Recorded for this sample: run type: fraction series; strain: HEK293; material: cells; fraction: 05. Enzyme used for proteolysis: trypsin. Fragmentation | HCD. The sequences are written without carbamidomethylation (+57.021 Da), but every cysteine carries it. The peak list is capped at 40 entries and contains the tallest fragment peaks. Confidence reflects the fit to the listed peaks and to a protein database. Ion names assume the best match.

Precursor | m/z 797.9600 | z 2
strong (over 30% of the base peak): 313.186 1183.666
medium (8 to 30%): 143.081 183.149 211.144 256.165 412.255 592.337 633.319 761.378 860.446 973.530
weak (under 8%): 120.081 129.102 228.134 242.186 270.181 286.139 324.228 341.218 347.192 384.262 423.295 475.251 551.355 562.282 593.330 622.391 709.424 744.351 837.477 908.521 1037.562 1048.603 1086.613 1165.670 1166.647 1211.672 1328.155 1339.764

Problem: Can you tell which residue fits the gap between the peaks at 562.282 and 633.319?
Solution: Difference 71.037, in line with alanine (A) (residue mass 71.037).

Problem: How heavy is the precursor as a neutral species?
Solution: 1593.905 Da = 2 × (m/z − 1.00728).

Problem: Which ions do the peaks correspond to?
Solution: 347.192 [y3] | 475.251 [y4] | 562.282 [y5] | 633.319 [y6] | 761.378 [y7] | 860.446 [y8] | 973.530 [y9] | 1086.613 [y10] | 1183.666 [y11] | 592.337 [y11++] | 1339.764 [y13] | 143.081 [b1] | 256.165 [b2] | 313.186 [b3] | 412.255 [b4] | 622.391 [b6] | 129.102 [y1-H2O] | 744.351 [y7-NH3] | 1166.647 [y11-NH3] | 384.262 [a4] | 183.149 [internal-PI-CO] | 211.144 [internal-PI] | 228.134 [internal-VQ] | 270.181 [internal-LGV] | 324.228 [internal-PII] | 341.218 [internal-IVQ] | 423.295 [internal-VPII] | 551.355 [internal-PIIVQ]

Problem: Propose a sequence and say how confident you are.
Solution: {"[+43.0058]-VLGVPIIVQASQAEK": "99%"}

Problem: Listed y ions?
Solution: y3, y4, y5, y6, y7, y8, y9, y10, y11 and y13.

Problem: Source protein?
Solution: RNA-binding protein 39 (RBM39, Q14498), residues 218 to 232.

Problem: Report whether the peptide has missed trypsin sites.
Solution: Count: 0.

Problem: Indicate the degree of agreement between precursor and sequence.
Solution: Calculated m/z: 797.9618; error: -2.2 ppm.